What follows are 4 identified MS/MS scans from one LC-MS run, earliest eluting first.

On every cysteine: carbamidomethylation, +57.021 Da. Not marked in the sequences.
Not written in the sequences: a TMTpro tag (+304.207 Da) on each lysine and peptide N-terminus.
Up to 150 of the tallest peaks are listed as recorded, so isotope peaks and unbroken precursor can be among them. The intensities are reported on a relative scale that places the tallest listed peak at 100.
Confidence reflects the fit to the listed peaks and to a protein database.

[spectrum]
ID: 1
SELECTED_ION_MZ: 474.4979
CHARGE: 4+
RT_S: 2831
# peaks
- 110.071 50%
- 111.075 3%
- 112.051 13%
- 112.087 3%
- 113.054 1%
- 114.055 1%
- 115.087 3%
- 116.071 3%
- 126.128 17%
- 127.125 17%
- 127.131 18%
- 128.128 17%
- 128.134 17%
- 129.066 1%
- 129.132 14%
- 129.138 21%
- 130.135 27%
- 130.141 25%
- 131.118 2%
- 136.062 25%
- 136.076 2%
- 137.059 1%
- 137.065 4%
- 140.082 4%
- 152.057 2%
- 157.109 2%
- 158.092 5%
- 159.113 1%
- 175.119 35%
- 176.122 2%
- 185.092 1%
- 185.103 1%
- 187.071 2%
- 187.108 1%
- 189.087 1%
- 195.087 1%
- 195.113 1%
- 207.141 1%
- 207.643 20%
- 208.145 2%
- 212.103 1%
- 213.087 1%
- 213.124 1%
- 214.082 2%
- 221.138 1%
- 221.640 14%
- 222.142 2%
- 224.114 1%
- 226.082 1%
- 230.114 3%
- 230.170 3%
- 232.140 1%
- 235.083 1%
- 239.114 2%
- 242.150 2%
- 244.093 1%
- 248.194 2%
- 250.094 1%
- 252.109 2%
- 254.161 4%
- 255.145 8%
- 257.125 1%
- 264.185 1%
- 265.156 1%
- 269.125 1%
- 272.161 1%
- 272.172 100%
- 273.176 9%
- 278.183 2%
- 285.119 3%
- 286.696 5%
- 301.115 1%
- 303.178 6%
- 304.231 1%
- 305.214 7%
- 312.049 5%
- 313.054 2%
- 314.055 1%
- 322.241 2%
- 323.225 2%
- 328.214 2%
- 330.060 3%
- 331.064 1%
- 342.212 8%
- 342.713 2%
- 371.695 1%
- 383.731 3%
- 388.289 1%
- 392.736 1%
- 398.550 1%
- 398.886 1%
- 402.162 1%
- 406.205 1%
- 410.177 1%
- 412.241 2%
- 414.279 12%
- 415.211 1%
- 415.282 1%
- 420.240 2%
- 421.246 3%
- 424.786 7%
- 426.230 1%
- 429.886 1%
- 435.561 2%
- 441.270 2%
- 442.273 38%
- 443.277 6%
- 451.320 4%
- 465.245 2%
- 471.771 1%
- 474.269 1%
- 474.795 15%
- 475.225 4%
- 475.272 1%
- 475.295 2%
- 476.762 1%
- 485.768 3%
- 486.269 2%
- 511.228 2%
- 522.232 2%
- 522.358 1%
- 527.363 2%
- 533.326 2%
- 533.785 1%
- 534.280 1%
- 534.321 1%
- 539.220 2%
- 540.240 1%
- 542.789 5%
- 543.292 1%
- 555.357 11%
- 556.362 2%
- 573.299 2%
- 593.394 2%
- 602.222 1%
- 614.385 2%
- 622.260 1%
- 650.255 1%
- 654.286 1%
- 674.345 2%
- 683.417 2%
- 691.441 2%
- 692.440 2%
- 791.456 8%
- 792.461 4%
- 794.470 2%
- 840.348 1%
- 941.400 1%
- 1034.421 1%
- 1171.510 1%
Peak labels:
imm(H) 110.071
imm(H)+i 111.075
imm(R-NH3) 112.087
reporter 126.128
reporter 127.125
reporter 127.131
reporter 128.128
reporter 128.134
reporter 129.132
reporter 129.138
reporter 130.135
reporter 130.141
y1-H2O 157.109
y1-NH3 158.092
int. SV-CO 159.113
y1 175.119
y1+i 176.122
int. DP-CO 185.092
int. GE 187.071
int. SV 187.108
int. TS 189.087
int. QT-H2O 212.103
int. DP 213.087
b1(2+) 221.640
b1(2+)+i 222.142
int. NH-CO 224.114
int. EN-H2O 226.082
int. QT 230.114
int. HT 239.114
int. LQ 242.150
int. EN 244.093
int. NH 252.109
y2-H2O 254.161
y2-NH3 255.145
y2 272.172
y2+i 273.176
b2(2+) 278.183
int. GEN 301.115
cleaved tag 305.214
b3(2+) 342.212
b3(2+)+i 342.713
b4-H2O(2+) 383.731
b4(2+) 392.736
int. TGEN 402.162
y7(2+) 406.205
b5-H2O(2+) 412.241
a1 414.279
a1+i 415.282
b5(2+) 421.246
b1 442.273
b1+i 443.277
b6-H2O(2+) 476.762
b6(2+) 485.768
b6(2+)+i 486.269
a2 527.363
b7-H2O(2+) 533.785
b7-NH3(2+) 534.280
b7(2+) 542.789
b7(2+)+i 543.292
b2 555.357
b2+i 556.362
y5 573.299
y6 674.345
b3 683.417
Peptide call: HLQTGENHTSVDPR (prob. 99%)
Chemical formula: C73[13C]7H128N24[15N]2O27
Mass error: +0.4 ppm
Bond coverage: 11 of 13
Observed mass: 1893.962 Da

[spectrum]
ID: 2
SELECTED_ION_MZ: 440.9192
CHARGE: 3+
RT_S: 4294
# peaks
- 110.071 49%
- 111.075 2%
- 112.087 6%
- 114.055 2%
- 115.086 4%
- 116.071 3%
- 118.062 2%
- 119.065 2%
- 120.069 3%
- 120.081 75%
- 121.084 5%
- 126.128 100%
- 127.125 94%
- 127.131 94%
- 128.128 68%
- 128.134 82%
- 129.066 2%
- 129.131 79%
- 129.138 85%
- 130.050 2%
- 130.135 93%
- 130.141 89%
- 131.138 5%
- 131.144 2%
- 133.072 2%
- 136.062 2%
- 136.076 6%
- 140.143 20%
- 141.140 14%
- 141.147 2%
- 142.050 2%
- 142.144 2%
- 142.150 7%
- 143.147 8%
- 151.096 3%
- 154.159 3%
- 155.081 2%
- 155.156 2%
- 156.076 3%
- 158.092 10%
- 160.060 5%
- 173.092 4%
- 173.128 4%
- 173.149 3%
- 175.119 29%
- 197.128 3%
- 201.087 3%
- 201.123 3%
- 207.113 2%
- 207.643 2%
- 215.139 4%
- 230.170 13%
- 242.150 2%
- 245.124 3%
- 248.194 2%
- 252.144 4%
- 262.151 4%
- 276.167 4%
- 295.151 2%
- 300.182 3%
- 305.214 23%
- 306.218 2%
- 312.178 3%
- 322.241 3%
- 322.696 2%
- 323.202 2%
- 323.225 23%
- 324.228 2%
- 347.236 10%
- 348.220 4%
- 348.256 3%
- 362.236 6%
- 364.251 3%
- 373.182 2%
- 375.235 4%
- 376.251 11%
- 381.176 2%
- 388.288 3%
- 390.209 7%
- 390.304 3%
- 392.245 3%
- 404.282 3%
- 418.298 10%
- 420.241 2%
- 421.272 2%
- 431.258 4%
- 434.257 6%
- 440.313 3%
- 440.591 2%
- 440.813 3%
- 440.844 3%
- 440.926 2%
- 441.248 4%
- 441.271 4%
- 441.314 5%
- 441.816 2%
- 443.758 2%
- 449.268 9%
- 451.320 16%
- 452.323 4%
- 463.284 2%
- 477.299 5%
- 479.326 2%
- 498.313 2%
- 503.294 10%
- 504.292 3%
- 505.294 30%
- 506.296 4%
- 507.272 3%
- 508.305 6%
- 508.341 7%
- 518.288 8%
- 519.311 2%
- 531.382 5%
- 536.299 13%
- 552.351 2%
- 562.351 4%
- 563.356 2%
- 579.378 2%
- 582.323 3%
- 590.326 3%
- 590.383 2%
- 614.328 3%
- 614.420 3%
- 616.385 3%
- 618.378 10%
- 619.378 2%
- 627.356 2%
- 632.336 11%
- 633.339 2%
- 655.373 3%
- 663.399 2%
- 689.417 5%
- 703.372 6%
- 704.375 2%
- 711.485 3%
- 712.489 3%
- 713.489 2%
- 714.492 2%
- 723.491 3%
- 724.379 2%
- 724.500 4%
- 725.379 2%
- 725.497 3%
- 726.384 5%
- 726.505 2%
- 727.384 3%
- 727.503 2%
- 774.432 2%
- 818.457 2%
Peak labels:
imm(R-NH3) 112.087
reporter 126.128
reporter 127.125
reporter 127.131
reporter 128.128
reporter 128.134
reporter 129.131
reporter 129.138
reporter 130.135
reporter 130.141
reporter 131.138
reporter 131.144
y1-NH3 158.092
y1 175.119
y2-NH3 245.124
y2 262.151
cleaved tag 305.214
cleaved tag+i 306.218
a1 348.256
y3-NH3 373.182
b1 376.251
y3 390.209
a2 477.299
y4 503.294
b2 505.294
b2+i 506.296
a3 590.383
y5-H2O 614.328
b3 618.378
b3+i 619.378
y5 632.336
y5+i 633.339
b4 689.417
y6 703.372
y6+i 704.375
b5 818.457
Peptide call: AEIAEIQSR (prob. 99%)
Chemical formula: C50[13C]7H98N14[15N]2O19
Mass error: -0.9 ppm
Bond coverage: 8 of 8
Observed mass: 1319.736 Da

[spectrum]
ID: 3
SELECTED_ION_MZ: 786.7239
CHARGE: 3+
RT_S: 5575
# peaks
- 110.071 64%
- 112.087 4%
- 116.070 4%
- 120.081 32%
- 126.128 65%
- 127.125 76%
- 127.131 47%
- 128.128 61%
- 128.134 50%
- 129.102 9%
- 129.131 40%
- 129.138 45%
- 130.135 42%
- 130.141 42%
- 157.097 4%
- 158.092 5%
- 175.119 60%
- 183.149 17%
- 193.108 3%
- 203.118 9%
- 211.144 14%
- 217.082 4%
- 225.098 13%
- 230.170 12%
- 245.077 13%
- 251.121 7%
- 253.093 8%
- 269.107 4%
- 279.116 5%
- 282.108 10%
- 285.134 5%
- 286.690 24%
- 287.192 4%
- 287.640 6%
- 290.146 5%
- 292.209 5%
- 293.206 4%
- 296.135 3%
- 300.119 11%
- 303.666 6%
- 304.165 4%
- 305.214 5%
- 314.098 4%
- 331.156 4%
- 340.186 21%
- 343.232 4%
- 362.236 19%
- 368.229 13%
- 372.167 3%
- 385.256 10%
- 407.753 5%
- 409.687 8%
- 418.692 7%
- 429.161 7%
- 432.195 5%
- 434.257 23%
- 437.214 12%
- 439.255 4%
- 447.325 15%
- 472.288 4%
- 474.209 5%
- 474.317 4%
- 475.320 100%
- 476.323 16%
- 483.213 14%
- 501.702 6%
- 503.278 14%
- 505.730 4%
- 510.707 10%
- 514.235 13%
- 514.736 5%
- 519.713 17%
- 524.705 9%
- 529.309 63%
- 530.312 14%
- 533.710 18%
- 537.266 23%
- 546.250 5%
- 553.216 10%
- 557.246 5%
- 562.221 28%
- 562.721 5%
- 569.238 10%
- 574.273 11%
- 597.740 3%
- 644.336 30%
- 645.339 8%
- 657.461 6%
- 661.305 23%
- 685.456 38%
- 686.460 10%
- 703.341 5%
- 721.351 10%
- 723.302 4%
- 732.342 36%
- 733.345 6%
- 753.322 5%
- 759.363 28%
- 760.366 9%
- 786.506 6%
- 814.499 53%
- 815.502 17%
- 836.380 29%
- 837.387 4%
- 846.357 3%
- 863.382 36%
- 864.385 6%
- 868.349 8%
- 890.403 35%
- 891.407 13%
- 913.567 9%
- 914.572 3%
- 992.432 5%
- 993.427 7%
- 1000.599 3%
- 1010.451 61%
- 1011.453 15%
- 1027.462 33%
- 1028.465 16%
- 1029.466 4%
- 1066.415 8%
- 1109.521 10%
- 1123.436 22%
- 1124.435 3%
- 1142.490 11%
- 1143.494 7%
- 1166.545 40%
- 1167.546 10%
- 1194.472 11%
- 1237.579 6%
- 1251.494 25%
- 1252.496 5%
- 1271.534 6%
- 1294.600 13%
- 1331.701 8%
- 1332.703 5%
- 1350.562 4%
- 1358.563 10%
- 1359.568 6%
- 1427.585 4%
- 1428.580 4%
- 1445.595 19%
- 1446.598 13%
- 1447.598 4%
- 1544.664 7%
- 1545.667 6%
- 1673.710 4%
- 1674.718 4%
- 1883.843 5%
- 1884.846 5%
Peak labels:
imm(H) 110.071
imm(R-NH3) 112.087
reporter 126.128
reporter 127.125
reporter 127.131
reporter 128.128
reporter 128.134
reporter 129.131
reporter 129.138
reporter 130.135
reporter 130.141
y1-NH3 158.092
y1 175.119
int. LP-CO 183.149
int. LP 211.144
int. SE 217.082
int. DH-CO 225.098
int. ED 245.077
int. DH 253.093
int. HM 269.107
cleaved tag 305.214
int. PLE 340.186
b1 362.236
y3-NH3 368.229
y3 385.256
int. PLEV 439.255
a2 447.325
y4 472.288
b2 475.320
b2+i 476.323
y9(2+) 514.235
y9(2+)+i 514.736
y5 529.309
y5+i 530.312
y6 644.336
y6+i 645.339
a4 657.461
b4 685.456
b4+i 686.460
y13(2+) 723.302
y7 759.363
y7+i 760.366
a5 786.506
b5 814.499
b5+i 815.502
y8 890.403
y8+i 891.407
b6 913.567
b6+i 914.572
b7 1000.599
y9 1027.462
y9+i 1028.465
y9+2i 1029.466
y10 1142.490
y10+i 1143.494
y11 1271.534
b10 1331.701
b10+i 1332.703
y12 1358.563
y12+i 1359.568
y13-H2O 1427.585
y13-NH3 1428.580
y13 1445.595
y13+i 1446.598
y13+2i 1447.598
y14 1544.664
y14+i 1545.667
y15 1673.710
y15+i 1674.718
y17 1883.843
y17+i 1884.846
Peptide call: GLPLEVSSEDHMDDGSPIR (prob. 99%)
Chemical formula: C93[13C]7H161N25[15N]2O36S
Mass error: +0.2 ppm
Bond coverage: 16 of 18
Observed mass: 2357.150 Da

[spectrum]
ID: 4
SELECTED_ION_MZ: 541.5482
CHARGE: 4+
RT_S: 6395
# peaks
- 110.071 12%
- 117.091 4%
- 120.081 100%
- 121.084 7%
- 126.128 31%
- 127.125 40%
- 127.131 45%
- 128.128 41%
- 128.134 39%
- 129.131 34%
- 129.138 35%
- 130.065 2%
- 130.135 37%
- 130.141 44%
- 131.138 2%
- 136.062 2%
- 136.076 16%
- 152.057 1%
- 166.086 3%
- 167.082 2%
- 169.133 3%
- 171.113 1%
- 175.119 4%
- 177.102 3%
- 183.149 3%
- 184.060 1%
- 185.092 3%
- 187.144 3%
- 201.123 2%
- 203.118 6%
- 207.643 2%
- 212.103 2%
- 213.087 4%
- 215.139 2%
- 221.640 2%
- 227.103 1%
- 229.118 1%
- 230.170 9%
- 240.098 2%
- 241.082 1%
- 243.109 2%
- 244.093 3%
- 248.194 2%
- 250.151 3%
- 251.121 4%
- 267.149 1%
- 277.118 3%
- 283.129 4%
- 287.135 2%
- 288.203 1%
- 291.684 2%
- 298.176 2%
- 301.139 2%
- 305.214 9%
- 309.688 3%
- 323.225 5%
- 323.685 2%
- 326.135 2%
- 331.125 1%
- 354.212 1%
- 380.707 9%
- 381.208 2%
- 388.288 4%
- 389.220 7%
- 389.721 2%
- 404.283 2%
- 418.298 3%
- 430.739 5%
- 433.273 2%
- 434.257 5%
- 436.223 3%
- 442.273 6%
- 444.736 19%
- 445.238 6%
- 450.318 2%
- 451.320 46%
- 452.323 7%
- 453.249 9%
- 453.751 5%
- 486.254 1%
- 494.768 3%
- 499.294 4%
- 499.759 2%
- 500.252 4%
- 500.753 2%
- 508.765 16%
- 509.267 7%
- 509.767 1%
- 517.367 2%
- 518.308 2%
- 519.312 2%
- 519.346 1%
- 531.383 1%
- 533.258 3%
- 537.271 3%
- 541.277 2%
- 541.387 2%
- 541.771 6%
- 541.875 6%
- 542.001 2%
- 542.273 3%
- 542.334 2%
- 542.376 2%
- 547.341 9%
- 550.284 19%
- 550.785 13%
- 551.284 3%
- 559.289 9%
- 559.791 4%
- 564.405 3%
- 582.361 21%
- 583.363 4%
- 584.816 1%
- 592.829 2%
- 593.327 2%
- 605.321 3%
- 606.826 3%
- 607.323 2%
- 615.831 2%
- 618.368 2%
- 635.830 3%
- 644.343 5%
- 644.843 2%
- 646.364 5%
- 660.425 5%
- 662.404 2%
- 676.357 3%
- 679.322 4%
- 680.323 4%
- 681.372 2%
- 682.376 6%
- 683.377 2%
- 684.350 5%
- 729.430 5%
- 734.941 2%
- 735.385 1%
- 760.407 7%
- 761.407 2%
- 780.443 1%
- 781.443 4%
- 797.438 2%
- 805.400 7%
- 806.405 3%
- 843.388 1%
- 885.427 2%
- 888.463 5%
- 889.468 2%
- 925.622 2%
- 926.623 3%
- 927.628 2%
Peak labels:
imm(H) 110.071
imm(F) 120.081
imm(F)+i 121.084
reporter 126.128
reporter 127.125
reporter 127.131
reporter 128.128
reporter 128.134
reporter 129.131
reporter 129.138
reporter 130.135
reporter 130.141
reporter 131.138
int. LG 171.113
int. TL-CO 187.144
int. TL 215.139
b1(2+) 221.640
int. NQ 243.109
b2(2+) 250.151
y2(2+) 291.684
cleaved tag 305.214
b3(2+) 323.685
b4(2+) 380.707
b4(2+)+i 381.208
b5-NH3(2+) 436.223
b1 442.273
b5(2+) 444.736
b5(2+)+i 445.238
y1 451.320
y1+i 452.323
b2 499.294
b6-H2O(2+) 499.759
b6-NH3(2+) 500.252
b6-NH3(2+)+i 500.753
b6(2+) 508.765
b6(2+)+i 509.267
b6(2+)+2i 509.767
b7-H2O(2+) 550.284
b7-H2O(2+)+i 550.785
b7-H2O(2+)+2i 551.284
b7(2+) 559.289
b7(2+)+i 559.791
y2 582.361
y2+i 583.363
b8-H2O(2+) 606.826
b8-H2O(2+)+i 607.323
b8(2+) 615.831
a3 618.368
b9-NH3(2+) 635.830
b9(2+) 644.343
b9(2+)+i 644.843
b3 646.364
y3 729.430
b4 760.407
b4+i 761.407
b5 888.463
b5+i 889.468
Peptide call: HGFNQQTLGFFMK (prob. 99%)
Chemical formula: C88[13C]14H153N21[15N]4O24S
Mass error: +2.1 ppm
Bond coverage: 12 of 12
Observed mass: 2162.164 Da

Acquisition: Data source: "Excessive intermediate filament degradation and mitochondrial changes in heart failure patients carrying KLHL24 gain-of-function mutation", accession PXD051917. The origin of the sample is Homo sapiens. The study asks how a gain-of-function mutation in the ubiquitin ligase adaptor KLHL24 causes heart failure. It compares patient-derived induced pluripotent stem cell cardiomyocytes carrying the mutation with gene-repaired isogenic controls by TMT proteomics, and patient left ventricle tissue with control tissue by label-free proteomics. Protease for the digest: trypsin. Fragmentation: HCD; instrument: Orbitrap Exploris 480.